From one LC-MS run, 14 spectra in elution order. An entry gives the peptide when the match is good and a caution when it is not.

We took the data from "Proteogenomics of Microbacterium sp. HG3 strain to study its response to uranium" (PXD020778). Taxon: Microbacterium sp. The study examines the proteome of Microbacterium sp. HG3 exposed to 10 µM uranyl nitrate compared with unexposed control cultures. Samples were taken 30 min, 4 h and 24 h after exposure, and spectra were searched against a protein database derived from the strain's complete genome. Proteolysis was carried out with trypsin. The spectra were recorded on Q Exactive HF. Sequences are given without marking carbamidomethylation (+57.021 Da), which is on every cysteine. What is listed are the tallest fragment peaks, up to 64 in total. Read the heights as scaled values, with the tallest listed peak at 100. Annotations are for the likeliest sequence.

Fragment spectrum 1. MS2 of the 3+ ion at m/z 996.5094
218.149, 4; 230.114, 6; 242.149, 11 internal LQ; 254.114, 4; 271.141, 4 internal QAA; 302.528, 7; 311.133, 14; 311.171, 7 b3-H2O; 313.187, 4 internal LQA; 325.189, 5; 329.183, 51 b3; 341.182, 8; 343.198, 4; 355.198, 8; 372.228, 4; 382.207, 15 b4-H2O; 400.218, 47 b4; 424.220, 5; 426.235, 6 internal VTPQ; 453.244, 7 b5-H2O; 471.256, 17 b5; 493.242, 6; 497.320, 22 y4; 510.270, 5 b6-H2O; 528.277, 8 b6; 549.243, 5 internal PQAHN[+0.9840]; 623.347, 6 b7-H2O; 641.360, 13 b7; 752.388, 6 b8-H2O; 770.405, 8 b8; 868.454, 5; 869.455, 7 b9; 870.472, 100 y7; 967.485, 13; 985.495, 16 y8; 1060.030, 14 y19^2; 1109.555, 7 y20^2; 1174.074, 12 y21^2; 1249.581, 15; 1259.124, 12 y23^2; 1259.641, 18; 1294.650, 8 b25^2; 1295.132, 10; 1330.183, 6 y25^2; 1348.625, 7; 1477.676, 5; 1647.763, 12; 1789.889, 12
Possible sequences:
- SLQAAGLEVGSIQDVTPQAHN[+0.9840]GCRPPKR [moderate]
- SLQAAGLEVGSIQDVTPQAHNGCR[+0.9840]PPKR [very weak]
Protein: 30S ribosomal protein S11 (rpsK, A0ACD4B3U1) | Position in protein: 102-129 | Measured neutral mass: 2986.506 Da

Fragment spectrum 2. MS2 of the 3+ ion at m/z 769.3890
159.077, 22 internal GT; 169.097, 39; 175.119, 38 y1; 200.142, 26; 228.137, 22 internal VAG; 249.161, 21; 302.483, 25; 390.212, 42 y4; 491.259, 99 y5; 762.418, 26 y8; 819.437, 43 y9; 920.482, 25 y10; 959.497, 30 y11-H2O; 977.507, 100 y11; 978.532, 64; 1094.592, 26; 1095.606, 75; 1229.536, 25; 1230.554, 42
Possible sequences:
- DTEGTITHFVAGVGTGGTITGTGR isolated at M+1 [strong]
Chemical formula: C97H157N29O36 | Calculated mass: 2304.1346 Da | Measured neutral mass: 2305.145 Da (M+1 peak) | Stretches of unproven order: D1-V13, G17-I19, G21-G23

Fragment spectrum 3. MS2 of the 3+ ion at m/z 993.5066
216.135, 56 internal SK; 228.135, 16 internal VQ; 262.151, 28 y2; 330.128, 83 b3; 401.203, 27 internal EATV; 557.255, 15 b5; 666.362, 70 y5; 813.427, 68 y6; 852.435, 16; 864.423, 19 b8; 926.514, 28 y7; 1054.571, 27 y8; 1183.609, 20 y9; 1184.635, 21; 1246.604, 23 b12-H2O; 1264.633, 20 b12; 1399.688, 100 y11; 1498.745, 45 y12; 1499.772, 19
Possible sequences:
- VDDVQLGHEATVSKVSEEQLFYLQSR isolated at M+1 [strong]
Chemical formula: C130H205N35O45 | Calculated mass: 2976.4829 Da | Measured neutral mass: 2977.498 Da (M+1 peak) | Stretches of unproven order: V1-D3, V4-Q5, L6-H8, E9-V12, S13-K14, S16-E17, Y22-Q24, S25-R26

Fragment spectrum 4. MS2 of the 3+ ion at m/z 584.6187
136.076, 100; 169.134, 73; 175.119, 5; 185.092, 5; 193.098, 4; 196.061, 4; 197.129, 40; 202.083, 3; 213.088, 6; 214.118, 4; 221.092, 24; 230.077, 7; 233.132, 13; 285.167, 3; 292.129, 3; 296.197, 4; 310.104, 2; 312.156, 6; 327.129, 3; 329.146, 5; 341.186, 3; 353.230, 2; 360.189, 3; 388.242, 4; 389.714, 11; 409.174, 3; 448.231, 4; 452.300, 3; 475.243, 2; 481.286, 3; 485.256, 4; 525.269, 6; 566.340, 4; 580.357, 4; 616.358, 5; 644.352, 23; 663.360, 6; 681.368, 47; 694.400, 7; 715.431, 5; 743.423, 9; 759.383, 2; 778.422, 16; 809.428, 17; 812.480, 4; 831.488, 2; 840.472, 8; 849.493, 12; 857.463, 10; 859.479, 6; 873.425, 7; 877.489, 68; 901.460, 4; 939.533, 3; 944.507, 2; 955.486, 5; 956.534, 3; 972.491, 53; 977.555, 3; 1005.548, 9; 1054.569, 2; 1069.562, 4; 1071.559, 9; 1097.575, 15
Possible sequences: unknown
Measured neutral mass: 1750.834 Da

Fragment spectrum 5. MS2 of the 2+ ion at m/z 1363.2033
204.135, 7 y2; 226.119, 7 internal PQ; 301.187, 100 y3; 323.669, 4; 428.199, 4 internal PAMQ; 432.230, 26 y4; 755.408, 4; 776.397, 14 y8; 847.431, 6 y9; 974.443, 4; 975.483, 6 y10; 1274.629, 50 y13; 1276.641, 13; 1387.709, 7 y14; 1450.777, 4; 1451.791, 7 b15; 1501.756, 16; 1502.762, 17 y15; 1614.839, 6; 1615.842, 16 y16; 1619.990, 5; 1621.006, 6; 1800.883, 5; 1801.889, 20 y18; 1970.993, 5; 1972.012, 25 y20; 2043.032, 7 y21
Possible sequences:
- LLSSGPQAGLGEIN[+0.9840]LPAMQAGSSIMPGK [very weak]
- LLSSGPQ[+0.9840]AGLGEINLPAMQAGSSIMPGK [very weak]
Measured neutral mass: 2724.392 Da

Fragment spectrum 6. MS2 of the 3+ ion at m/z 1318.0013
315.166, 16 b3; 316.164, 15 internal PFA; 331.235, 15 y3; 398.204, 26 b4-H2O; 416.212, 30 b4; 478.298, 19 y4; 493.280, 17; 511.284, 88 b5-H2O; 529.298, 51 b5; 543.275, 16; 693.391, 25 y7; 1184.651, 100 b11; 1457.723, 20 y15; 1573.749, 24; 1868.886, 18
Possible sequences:
- SVQTLIDADKIPFALGAQDVSAHDSGAYTGEVSGAFLAK isolated at M+2 [weak]
Measured neutral mass: 3950.982 Da (M+2 peak)

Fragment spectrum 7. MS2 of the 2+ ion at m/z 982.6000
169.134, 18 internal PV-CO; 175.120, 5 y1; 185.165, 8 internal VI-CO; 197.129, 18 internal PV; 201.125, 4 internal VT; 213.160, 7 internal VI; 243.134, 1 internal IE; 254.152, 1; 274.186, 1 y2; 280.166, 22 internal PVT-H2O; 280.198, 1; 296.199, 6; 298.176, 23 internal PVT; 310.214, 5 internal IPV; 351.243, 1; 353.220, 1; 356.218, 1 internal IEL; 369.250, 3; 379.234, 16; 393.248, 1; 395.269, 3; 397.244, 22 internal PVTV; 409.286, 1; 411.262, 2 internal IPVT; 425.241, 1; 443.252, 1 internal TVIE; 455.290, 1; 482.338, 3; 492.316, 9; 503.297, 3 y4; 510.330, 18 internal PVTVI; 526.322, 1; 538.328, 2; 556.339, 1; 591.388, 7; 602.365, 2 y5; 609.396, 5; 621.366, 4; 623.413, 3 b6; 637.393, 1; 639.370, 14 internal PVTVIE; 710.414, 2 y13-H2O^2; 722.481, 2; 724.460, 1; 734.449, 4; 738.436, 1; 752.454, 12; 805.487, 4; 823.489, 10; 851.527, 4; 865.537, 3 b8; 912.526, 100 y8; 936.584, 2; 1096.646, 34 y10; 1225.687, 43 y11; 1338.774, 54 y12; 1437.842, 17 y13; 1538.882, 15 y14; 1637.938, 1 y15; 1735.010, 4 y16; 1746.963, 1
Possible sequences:
- LIPVTVIELAPNVVTQVR isolated at M+3 [very strong]
Chemical formula: C90H157N23O25 | Calculated mass: 1960.1721 Da | Measured neutral mass: 1963.185 Da (M+3 peak) | Stretches of unproven order: L9-A10, P11-V13, T15-Q16

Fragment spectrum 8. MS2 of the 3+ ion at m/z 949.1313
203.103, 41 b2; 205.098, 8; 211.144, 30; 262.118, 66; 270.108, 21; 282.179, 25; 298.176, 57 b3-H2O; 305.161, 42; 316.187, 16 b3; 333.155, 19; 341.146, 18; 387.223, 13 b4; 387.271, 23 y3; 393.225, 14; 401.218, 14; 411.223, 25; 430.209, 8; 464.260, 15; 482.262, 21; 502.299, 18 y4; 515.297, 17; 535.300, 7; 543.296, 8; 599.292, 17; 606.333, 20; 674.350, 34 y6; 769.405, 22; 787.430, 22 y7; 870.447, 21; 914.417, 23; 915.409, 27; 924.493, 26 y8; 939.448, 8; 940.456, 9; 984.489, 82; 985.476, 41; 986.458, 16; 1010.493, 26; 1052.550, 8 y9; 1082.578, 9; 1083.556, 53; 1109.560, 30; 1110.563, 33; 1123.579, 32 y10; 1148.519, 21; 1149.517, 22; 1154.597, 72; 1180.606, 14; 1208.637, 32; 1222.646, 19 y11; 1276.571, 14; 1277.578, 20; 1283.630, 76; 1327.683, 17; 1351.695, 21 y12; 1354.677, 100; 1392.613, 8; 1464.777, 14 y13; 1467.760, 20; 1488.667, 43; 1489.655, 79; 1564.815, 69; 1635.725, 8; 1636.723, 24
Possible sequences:
- TTIAM[+15.9949]GEESTEITLEVAQHLGDDLVR isolated at M+1 [moderate]
Measured neutral mass: 2844.372 Da (M+1 peak)

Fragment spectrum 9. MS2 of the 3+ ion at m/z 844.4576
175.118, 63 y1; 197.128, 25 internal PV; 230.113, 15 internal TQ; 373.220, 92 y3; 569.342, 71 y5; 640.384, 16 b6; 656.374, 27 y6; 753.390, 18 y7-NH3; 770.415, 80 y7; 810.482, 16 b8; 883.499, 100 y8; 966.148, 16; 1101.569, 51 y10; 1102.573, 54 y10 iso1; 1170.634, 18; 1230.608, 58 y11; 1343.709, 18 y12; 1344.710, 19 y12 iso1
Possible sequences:
- MAKPVIVATQM[+15.9949]LESMINSPVPTR isolated at M+2 [strong]
Chemical formula: C109H189N29O33S3 | Calculated mass: 2528.3165 Da | Measured neutral mass: 2530.351 Da (M+2 peak) | Stretches of unproven order: M1-I6, V7-A8, T9-M11, S14-M15, P19-V20, P21-T22

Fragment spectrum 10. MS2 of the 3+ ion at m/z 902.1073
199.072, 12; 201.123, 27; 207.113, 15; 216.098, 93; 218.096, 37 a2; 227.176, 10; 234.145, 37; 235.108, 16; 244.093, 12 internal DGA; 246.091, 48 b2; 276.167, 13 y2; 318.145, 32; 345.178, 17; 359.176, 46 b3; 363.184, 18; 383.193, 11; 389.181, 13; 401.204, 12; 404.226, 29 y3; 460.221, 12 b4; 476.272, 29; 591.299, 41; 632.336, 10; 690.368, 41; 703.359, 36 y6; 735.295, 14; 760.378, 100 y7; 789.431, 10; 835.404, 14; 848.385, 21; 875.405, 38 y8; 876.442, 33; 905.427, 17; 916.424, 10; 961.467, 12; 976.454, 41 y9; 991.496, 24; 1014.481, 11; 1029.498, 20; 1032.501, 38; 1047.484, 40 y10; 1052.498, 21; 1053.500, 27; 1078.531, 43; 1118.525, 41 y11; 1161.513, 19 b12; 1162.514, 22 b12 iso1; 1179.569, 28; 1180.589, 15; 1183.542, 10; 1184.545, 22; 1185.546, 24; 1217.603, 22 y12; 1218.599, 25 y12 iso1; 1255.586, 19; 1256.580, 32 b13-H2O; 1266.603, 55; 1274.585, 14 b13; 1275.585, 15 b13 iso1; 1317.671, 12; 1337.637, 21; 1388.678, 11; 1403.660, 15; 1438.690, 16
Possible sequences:
- NMITGAAQMDGAILVVAATDGPMAQTR isolated at M+1 [weak]
Measured neutral mass: 2703.300 Da (M+1 peak)
Likely also present: SQFEQDILAYATASTSDSVVDLESK (3+), giving b2 = 216.098, y2 = 234.145, y4 = 476.272, y5 = 591.299, y6 = 690.368, b6 = 735.295, b7 = 848.385, b8 = 961.467, y9 = 991.496, b9 = 1032.501, y10 = 1078.531, y11 = 1179.569, b11 = 1266.603, y13 = 1337.637, b13 = 1438.690

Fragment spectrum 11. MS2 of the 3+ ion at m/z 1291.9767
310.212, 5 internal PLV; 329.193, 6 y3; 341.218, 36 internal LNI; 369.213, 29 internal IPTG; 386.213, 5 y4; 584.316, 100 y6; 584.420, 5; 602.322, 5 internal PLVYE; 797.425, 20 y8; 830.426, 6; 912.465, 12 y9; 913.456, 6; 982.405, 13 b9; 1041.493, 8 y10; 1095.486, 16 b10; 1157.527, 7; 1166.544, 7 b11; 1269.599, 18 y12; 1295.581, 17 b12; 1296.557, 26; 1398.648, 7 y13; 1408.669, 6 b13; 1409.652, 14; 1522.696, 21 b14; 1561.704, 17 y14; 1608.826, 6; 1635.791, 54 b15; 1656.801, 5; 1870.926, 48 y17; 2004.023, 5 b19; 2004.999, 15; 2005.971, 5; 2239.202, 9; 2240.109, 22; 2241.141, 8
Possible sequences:
- HLEGISDDDIAELNIPTGIPLVYELDEN[+0.9840]NVPTGPGR [strong]
Chemical formula: C169H265N43O61 | Calculated mass: 3872.8956 Da | Measured neutral mass: 3872.908 Da | Stretches of unproven order: H1-D9, P16-I19, P20-V22, L25-D26, N29-V30, P31-T32, P34-R36

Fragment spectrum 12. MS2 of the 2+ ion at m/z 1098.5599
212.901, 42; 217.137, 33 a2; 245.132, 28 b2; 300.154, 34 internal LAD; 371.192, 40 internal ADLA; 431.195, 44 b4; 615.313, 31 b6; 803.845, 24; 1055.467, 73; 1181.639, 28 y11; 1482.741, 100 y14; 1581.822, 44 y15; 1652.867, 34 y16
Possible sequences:
- MLADLAVN[+0.9840]DAATFTTLVETAK [strong]
Chemical formula: C96H158N22O34S | Calculated mass: 2195.1032 Da | Protein: Large ribosomal subunit protein bL20 (rplT, A0A4Y4B6B8) | Position in protein: 94-114 | Measured neutral mass: 2195.105 Da | Stretches of unproven order: M1-L2, A3-D4, N8-A10, A11-K21

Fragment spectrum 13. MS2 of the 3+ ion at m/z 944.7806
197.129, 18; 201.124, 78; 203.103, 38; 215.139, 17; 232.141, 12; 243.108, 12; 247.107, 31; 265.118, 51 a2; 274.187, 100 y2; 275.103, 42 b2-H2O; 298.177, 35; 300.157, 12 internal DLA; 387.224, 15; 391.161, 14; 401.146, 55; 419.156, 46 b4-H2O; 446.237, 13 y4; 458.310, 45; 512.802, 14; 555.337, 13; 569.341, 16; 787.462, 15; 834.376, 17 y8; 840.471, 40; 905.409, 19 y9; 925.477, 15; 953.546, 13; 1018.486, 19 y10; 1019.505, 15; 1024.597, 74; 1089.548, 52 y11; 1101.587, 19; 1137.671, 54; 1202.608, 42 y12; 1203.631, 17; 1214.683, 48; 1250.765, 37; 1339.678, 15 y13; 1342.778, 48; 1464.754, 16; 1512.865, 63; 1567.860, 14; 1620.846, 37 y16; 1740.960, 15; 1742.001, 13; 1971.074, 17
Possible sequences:
- EYGSLGCSGDLAPLAHIALAAMGEGDVR isolated at M+2 [strong]
Chemical formula: C120H192N34O41S2 | Calculated mass: 2829.3426 Da | Measured neutral mass: 2831.320 Da (M+2 peak) | Stretches of unproven order: E1-A12, P13-A15, A21-E24, G25-D26, V27-R28

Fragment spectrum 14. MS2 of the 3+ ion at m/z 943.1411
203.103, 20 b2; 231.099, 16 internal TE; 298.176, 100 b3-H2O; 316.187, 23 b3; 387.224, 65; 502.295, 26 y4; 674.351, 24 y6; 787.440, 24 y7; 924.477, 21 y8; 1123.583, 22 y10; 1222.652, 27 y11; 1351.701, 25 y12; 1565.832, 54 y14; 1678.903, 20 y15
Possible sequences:
- TTITIGDESTEITLEVAQHLGDDLVR isolated at M+1 [strong]
Chemical formula: C120H200N32O46 | Calculated mass: 2825.4294 Da | Protein: ATP synthase subunit beta (atpD, A0A4Y3QHD2) | Position in protein: 42-67 | Measured neutral mass: 2826.401 Da (M+1 peak) | Stretches of unproven order: T4-E11, T13-L14, A17-Q18, G21-D22, D23-R26